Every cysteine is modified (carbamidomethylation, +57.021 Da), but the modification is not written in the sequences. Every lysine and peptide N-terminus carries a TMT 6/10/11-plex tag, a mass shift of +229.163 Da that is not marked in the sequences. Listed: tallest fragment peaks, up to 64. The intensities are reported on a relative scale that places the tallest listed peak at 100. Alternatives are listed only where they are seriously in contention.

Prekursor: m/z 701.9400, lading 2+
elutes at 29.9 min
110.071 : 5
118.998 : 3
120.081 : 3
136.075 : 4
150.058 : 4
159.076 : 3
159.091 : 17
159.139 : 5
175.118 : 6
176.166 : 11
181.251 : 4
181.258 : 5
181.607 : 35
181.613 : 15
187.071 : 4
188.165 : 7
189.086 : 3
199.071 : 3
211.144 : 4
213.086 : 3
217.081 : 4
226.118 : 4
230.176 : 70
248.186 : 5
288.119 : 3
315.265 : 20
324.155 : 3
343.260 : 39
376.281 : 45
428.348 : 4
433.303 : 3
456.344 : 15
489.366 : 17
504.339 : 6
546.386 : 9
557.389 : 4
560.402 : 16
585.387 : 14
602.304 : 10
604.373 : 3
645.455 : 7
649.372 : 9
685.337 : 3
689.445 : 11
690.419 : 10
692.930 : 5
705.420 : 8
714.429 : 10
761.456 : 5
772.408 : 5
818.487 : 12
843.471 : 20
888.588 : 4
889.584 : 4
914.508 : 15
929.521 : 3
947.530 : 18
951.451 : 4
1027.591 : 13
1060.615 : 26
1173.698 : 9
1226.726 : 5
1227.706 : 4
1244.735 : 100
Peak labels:
ion	m/z
y1	376.281
b1	343.260
y7	1060.615
a1	315.265
b5	843.471
y6	947.530
y2	489.366
y3	560.402
b6	914.508
b2	456.344
b3	585.387
b7	1027.591
y5	818.487
y4	689.445
b4	714.429
precursor-H2O++	692.930
a2	428.348
a3	557.389
y6-H2O	929.521
Assignment: LIEEEALK (0.99)
Theoretical neutral mass: 1401.8485 Da
Explained intensity: 41%
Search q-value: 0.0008
From protein: Ribonuclease E (rne, P21513)
Residues: 426-433
Species: Escherichia coli
Observed mass: 1401.865 Da
Order taken from the database: none

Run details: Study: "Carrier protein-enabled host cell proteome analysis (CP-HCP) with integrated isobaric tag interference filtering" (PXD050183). Source organism: Escherichia coli. The digest was prepared with trypsin. Precursors were fragmented using HCD; instrument: Orbitrap Fusion.